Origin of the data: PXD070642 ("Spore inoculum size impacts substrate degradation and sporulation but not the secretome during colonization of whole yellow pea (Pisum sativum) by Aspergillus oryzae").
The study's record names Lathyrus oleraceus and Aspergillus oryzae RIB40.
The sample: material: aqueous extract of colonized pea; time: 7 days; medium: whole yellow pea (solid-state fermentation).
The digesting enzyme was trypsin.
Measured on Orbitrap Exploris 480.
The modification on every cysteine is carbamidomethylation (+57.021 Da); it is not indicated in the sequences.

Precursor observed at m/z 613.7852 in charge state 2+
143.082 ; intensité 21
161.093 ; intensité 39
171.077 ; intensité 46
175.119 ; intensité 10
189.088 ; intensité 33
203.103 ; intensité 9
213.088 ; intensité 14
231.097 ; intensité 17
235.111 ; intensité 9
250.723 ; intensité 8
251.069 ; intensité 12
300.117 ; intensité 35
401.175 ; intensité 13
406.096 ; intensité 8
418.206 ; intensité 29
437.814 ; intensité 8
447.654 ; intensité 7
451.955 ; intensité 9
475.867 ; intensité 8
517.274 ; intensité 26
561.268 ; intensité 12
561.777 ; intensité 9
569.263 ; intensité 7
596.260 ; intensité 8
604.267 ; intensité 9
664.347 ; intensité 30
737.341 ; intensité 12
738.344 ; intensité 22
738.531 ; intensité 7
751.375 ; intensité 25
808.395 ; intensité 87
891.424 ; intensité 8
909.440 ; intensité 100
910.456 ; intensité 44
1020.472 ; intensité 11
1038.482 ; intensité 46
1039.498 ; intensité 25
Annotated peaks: 175.12 -> y1, 418.21 -> y3, 517.27 -> y4, 664.35 -> y5, 751.38 -> y6, 808.40 -> y7, 909.44 -> y8, 1038.48 -> y9, 189.09 -> b2, 891.42 -> y8-H2O, 1020.47 -> y9-H2O, 561.27 -> y10-H2O++, 171.08 -> b2-H2O, 300.12 -> b3-H2O, 401.18 -> b4-H2O, 161.09 -> a2, 203.10 -> internal TE-CO, 213.09 -> internal TE-H2O, 231.10 -> internal TE, 235.11 -> internal SF
Plausible peptides:
1) STETGSFVNER (confidence 99%)
Monoisotopic mass: 1225.5575 Da | Precursor error: -1.3 ppm | Bonds covered: 8 of 10 | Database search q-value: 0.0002 | Species: Aspergillus oryzae